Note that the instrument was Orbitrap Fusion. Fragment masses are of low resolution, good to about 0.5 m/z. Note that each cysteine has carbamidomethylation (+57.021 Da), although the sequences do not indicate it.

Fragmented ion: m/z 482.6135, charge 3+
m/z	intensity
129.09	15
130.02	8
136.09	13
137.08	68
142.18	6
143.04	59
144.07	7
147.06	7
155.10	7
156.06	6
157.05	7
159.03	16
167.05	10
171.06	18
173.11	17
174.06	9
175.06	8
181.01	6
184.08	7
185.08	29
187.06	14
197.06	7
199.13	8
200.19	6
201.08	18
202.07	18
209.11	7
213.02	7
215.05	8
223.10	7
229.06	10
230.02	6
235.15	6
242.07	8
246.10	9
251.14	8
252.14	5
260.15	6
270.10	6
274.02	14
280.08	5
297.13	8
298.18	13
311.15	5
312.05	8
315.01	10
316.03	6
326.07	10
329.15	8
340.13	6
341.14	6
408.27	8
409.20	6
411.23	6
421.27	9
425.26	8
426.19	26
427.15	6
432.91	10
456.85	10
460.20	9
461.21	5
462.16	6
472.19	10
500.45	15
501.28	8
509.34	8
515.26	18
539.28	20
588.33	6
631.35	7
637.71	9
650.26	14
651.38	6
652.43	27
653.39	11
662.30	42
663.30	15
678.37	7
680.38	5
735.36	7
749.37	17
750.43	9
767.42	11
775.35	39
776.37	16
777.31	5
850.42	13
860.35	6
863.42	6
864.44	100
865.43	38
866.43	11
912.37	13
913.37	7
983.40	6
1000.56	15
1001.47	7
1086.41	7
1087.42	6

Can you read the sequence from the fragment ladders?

The precursor ion at m/z 482.6135 carries charge 3+, so its neutral mass is 1444.819 Da.

Start at 19.018 (water plus a proton) and follow the y series from the C-terminus:
y? 185.08: +166.06 = a gap that this step does not resolve
y? 298.18: +113.10 = L/I
y? 426.19: +128.01 = K/Q
y? 539.28: +113.09 = L/I
y? 652.43: +113.15 = L/I
y? 767.42: +114.99 = D
y? 864.44: +97.02 = P
y? 1000.56: +136.12 = a gap that this step does not resolve
From the final y ion to the whole peptide (MH+): 445.27 = a gap that this step does not resolve

These singly charged ions give only part of the sequence: [gap 445.27][gap 136.12]PDLL(K/Q)L[gap 166.06]. Any L could be I.

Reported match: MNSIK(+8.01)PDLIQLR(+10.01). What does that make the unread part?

MNSI accounts for the 445.27 gap (calc. 445.200).
K(+8.01) accounts for the 136.12 gap (calc. 136.109).
R(+10.01) accounts for the 166.06 gap (calc. 166.109).
Its calculated mass is 1444.819 Da, and the precursor gives 1444.819.

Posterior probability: 99%
Marked peaks:
  864.44 y7
  865.43 y7 isotope
  185.08 y1
  652.43 y5
  426.19 y3
  539.28 y4
  749.37 y6-H2O
  1000.56 y8
  298.18 y2
  653.39 y5 isotope
  767.42 y6
  315.01 b3-H2O
  167.05 y1-H2O or b3++
  432.91 y7++
  246.10 b2
  750.43 y6-H2O isotope
  1001.47 y8 isotope
  631.35 b11++
  427.15 y3 isotope
  340.13 b6++
  270.10 y4++